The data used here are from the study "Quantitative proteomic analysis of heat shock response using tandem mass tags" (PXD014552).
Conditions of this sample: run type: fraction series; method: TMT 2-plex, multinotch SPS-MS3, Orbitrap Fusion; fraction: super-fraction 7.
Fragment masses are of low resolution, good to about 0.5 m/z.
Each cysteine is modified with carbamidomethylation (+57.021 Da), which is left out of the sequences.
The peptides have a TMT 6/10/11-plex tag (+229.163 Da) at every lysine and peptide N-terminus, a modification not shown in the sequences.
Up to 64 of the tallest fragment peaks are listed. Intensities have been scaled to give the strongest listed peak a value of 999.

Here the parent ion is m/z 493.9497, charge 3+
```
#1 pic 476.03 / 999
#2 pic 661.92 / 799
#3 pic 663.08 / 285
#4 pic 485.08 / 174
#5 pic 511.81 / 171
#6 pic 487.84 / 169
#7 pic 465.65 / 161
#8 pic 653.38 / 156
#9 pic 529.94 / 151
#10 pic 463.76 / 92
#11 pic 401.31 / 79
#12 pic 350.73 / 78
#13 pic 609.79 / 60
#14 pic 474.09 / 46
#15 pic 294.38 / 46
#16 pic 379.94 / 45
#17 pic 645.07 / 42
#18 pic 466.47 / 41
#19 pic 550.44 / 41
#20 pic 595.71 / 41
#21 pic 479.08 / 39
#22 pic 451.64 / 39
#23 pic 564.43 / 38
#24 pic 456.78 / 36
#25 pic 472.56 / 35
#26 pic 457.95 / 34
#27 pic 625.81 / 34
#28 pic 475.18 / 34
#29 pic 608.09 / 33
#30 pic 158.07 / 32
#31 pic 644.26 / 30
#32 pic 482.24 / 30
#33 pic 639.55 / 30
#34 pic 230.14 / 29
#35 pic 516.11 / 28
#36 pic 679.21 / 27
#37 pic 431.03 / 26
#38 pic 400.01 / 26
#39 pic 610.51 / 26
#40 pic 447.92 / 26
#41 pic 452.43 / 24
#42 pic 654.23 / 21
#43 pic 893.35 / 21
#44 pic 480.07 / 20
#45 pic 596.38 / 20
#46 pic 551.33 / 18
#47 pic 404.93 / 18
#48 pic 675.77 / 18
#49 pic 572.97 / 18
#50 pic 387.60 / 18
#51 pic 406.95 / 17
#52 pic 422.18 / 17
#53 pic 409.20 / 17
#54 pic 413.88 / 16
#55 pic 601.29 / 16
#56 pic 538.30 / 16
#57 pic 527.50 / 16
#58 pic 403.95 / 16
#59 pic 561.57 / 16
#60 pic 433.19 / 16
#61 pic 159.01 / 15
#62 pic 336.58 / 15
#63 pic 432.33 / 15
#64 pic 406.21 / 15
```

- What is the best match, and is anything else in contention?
  1) KLTEQCSR: confident, 99%

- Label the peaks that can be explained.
  b4++ = 465.65, b7++ = 653.38, b5++ = 529.94, y1-NH3 = 158.07, y5 = 679.21, y7 = 893.35